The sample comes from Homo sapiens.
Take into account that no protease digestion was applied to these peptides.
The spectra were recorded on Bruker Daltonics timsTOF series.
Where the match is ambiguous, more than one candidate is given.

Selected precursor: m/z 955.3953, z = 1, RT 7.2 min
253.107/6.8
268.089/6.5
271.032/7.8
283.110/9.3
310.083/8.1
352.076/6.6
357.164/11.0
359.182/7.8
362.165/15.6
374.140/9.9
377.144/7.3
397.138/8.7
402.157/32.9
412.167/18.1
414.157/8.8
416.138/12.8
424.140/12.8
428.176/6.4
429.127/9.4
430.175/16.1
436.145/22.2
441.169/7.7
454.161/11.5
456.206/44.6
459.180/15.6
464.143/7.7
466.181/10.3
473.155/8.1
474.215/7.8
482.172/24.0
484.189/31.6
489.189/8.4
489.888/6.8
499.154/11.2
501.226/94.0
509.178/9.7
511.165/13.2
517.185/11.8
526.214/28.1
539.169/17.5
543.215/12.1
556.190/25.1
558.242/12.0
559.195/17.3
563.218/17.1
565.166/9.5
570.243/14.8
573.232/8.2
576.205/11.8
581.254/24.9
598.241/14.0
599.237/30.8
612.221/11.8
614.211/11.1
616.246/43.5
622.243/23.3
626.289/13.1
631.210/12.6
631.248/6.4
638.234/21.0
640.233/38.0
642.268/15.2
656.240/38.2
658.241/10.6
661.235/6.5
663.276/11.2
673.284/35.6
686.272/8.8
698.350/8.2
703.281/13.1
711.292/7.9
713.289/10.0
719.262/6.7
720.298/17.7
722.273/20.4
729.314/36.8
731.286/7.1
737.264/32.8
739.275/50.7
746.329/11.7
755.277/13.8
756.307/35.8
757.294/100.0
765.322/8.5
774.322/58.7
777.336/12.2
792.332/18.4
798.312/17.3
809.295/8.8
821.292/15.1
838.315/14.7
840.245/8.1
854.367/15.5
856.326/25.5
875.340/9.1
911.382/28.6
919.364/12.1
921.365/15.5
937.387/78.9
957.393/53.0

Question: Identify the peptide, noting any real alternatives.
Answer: VTDNADGTY (confidence 99%)

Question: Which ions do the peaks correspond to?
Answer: y5 (526.21) | y7 (755.28) | y8 (856.33) | b5 (501.23) | b6 (616.25) | b7 (673.28) | b8 (774.32) | y6-18 (622.24) | y7-18 (737.26) | y8-18 (838.32) | b4-18 (412.17) | b5-17 (484.19) | b6-18 (598.24) | b6-17 (599.24) | b7-17 (656.24) | b8-18 (756.31) | b8-17 (757.29) | a8 (746.33) | prec-18 (937.39) | internal-TDNA (402.16) | internal-DNAD (416.14)